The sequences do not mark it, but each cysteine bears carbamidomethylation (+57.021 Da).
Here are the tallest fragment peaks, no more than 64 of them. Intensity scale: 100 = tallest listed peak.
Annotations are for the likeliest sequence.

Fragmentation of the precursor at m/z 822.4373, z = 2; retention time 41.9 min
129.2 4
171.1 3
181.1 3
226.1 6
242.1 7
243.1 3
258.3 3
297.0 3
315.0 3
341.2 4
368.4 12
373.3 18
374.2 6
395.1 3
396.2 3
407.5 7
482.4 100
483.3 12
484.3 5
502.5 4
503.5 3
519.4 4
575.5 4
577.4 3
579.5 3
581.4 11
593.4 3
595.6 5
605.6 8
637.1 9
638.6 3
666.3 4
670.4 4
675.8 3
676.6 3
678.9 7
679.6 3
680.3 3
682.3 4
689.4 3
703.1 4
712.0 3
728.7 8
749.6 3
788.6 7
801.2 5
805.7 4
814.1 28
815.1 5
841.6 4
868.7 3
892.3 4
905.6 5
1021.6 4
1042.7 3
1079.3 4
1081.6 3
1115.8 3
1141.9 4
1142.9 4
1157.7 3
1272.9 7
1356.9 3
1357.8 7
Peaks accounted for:
373.3  y3 +PEK
1081.6  y9
678.9  y11^2+ +FK
728.7  y12^2+ +V
129.2  y1-H2O
258.3  y2-H2O
171.1  b2-H2O
374.2  y3 M+1
Best candidate: STVFKDLHTIEPEK
P(correct): 0.99
Modified residues: none
Formula: C74H118N18O24
Error: +2.1 ppm
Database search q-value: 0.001
Observed mass: 1642.860 Da

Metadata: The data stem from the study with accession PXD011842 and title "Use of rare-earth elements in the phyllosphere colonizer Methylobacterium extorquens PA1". The sample derives from Methylorubrum extorquens PA1. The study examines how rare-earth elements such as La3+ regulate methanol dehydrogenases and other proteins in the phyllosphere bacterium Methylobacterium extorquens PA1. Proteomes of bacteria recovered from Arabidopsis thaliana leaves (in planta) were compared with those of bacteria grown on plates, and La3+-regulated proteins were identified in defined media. Sample details: strain: PA1; material: bacterial cells. Proteins were subjected to digestion with trypsin. Spectra from Orbitrap Fusion, fragmentation method HCD. MS2 resolution: low (0.5 m/z tolerance).